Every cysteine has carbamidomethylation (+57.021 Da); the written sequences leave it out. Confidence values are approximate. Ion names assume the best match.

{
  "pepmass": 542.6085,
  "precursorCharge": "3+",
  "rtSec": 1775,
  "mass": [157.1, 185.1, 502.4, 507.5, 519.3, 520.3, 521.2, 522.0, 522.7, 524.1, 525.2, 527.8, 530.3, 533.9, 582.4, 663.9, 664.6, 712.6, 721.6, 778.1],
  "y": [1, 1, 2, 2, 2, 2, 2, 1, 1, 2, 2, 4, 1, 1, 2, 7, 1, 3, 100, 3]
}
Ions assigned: y(11)²⁺ (663.9); y(12)-H2O²⁺ (712.6); y(12)²⁺ (721.6); y(13)²⁺ (778.1)
Best hit: ALDYFAIDKSPEEK
Reliability: good, 90%
Mods: none | Precursor error: +3.2 ppm | From protein: Elongation factor TU, putative (Tb10.389.0070, Q388R1) | Measured neutral mass: 1624.804 Da | Order taken from the database: Y4-K14

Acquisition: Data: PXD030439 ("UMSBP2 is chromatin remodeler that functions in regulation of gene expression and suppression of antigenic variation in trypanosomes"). The sample was prepared from Trypanosoma brucei. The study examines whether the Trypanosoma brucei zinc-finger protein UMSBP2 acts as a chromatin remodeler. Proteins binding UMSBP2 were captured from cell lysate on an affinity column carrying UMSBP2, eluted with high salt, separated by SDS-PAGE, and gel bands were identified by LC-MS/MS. Sample conditions: material: cell lysate; treatment: affinity pull-down with TbUMSBP2 bait; extract: high-salt eluate, SDS-PAGE gel band, tryptic digest. Protein digestion was performed with trypsin. These are CID spectra acquired on LTQ Orbitrap. Low-resolution MS/MS; allow 0.5 m/z on fragment masses.